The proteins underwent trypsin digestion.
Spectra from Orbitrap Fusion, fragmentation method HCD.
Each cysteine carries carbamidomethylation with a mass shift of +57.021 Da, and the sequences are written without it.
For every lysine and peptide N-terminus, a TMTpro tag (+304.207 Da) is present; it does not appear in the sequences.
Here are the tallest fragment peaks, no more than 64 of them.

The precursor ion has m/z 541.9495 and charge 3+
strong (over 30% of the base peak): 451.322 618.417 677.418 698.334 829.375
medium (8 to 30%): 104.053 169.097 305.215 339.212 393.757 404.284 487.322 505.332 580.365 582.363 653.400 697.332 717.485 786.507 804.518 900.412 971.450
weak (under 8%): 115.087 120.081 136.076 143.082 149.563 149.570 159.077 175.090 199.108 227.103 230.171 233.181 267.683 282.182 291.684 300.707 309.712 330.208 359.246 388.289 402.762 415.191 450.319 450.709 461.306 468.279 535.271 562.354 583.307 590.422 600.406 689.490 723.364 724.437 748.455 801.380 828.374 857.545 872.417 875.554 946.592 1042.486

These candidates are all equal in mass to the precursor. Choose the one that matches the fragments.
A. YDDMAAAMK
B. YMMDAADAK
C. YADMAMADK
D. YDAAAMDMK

The answer is A, YDDMAAAMK. b and y ions matched to peaks: 12 for A, 2 for B, 2 for C and 6 for D.

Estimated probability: 99%
Annotation: 451.322: y(1), 582.363: y(2), 291.684: y(2) 2+, 653.400: y(3), 724.437: y(4), 468.279: b(1), 583.307: b(2), 698.334: b(3), 829.375: b(4), 900.412: b(5), 971.450: b(6), 1042.486: b(7), 801.380: a(4), 872.417: a(5), 115.087: internal AA-CO, 143.082: internal AA, 104.053: imm. M, 136.076: imm. Y, 305.215: cleaved tag
Probably co-isolated: VTLVSAAPEK (3+), giving 505.332: b(2), 580.365: y(2), 618.417: b(3), 677.418: y(3), 717.485: b(4), 748.455: y(4), 804.518: b(5), 875.554: b(6), 946.592: b(7)